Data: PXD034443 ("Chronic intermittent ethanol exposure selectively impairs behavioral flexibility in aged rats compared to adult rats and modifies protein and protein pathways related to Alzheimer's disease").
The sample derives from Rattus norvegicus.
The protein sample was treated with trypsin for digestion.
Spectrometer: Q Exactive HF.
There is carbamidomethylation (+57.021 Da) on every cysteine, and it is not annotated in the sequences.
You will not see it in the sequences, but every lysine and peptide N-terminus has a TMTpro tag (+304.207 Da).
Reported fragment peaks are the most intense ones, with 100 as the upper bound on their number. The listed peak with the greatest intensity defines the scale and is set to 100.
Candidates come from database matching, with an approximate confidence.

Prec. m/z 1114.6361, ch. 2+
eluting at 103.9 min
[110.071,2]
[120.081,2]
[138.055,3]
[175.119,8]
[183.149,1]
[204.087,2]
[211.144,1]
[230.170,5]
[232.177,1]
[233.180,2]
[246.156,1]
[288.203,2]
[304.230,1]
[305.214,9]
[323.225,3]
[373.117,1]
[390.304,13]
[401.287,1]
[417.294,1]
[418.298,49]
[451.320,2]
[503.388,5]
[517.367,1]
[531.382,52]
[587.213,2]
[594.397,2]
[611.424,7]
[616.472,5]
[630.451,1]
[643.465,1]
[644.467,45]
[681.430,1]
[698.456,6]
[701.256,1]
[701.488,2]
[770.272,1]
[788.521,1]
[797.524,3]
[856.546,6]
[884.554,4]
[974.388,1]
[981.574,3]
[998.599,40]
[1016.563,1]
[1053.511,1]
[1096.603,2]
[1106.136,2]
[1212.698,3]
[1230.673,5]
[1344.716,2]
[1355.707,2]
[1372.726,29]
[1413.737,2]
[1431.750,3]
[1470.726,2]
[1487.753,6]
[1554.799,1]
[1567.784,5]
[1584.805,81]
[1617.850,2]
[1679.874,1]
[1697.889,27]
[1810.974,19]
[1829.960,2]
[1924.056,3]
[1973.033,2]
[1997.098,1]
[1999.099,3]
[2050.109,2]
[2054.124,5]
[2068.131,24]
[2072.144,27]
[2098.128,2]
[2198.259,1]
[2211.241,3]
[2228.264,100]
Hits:
* LILPDCVDNSVSPIILR, 99%
Calculated monoisotopic mass: 2227.2571 Da
Share of listed intensity explained: 83%
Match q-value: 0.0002
Protein match: Integrin subunit alpha D (Itgam, A0A0G2K4L8)
Residues: 717-733
Species: Rattus norvegicus
Observed mass: 2227.258 Da
Residues the ladder does not order: V7-D8, P13-I14
Peak annotations: {"2228.264": "p", "1584.805": "y14", "531.382": "b2", "418.298": "b1", "644.467": "b3", "998.599": "y9", "1372.726": "y12", "1697.889": "y15", "1810.974": "y16", "390.304": "a1", "305.214": "cleaved tag", "175.119": "y1", "611.424": "y5", "698.456": "y6", "856.546": "b5", "1487.753": "y13", "503.388": "a2", "1567.784": "y14-NH3", "616.472": "a3", "1230.673": "b8", "884.554": "y8", "981.574": "y9-NH3", "1212.698": "y11", "1924.056": "b15-NH3", "1431.750": "b10", "797.524": "y7", "1355.707": "y12-NH3", "587.213": "int PDCVD", "1470.726": "y13-NH3", "1413.737": "b10-H2O", "288.203": "y2", "594.397": "y5-NH3", "1096.603": "y10-NH3", "1617.850": "b12", "1344.716": "b9", "401.287": "y3", "211.144": "int LP", "1679.874": "y15-H2O", "183.149": "int LP-CO", "373.117": "int PDC", "701.256": "int PDCVDN", "681.430": "y6-NH3"}